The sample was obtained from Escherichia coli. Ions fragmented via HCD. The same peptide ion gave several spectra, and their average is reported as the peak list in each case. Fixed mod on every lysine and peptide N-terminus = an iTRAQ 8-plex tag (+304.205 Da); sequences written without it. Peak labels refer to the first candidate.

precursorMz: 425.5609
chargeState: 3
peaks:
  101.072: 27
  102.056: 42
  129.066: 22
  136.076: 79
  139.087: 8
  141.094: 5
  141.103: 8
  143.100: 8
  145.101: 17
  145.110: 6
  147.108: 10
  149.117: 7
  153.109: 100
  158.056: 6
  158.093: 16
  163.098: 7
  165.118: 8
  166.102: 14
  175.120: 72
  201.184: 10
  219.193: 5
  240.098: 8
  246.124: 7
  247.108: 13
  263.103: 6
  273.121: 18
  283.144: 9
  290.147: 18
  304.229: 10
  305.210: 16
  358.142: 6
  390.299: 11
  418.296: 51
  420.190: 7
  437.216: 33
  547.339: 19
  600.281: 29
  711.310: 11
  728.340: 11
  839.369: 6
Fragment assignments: 175.12: y1, 290.15: y2, 437.22: y3, 600.28: y4, 728.34: y5, 418.30: b1, 547.34: b2, 158.09: y1-NH3, 273.12: y2-NH3, 420.19: y3-NH3, 711.31: y5-NH3, 839.37: y6-H2O, 390.30: a1, 263.10: FD internal, 101.07: Imm-Q, 102.06: Imm-E, 136.08: Imm-Y, 305.21: tag ion
Candidates, best first:
  LEQYFDR, probability 0.99
Formula: C51[13C]7H87N14[15N]O17; Explained intensity: 62%; Cleavages seen: 6 of 6